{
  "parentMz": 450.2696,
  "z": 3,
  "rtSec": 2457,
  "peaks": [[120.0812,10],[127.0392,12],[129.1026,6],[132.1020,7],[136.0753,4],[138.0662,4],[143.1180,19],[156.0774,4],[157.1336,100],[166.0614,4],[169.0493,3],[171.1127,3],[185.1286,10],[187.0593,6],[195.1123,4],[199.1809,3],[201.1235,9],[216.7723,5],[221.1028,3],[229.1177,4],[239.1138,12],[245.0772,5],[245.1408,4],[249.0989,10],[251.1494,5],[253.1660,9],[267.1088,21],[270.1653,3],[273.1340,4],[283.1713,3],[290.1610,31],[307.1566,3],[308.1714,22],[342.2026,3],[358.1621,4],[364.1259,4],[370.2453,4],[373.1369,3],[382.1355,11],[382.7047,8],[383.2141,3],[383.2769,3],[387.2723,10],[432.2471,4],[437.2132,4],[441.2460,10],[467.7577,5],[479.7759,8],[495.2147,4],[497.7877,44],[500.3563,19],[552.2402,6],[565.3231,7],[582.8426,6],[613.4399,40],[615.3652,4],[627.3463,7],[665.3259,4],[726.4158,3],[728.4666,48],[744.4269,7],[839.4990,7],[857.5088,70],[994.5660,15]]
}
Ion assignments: y1 +L (132.1020), y3 +RV (387.2723), y4 +L (500.3563), y5 +I (613.4399), y6 +D (728.4666), y7 +E (857.5088), y8 +H (994.5660), y8^2 (497.7877), y10^2 +GI (582.8426), b2 +AI (185.1286), y3-17 (370.2453), y7-18 (839.4990), a2 (157.1336), IG-28 internal (143.1180), IG internal (171.1127), DI-28 internal (201.1235), DI internal (229.1177), HE-28 internal (239.1138), ED internal (245.0772), HE-18 internal (249.0989), IH internal (251.1494), HE internal (267.1088), GIH internal (308.1714), DIL internal (342.2026), EDI internal (358.1621), HED-18 internal (364.1259), HED internal (382.1355), ILR internal (383.2769), GIHE internal (437.2132)
What it could be:
* AIGIHEDILRVL (99%)
Observed mass: 1347.787 Da; Specificity: one end was not made by the enzyme

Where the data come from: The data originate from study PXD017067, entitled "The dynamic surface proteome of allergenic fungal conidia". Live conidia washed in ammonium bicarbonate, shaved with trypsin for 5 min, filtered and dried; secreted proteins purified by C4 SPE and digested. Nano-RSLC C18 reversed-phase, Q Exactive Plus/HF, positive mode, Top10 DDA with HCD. Recorded for this sample: organism: Alternaria alternata; material: resting conidia. The proteins were cleaved with trypsin.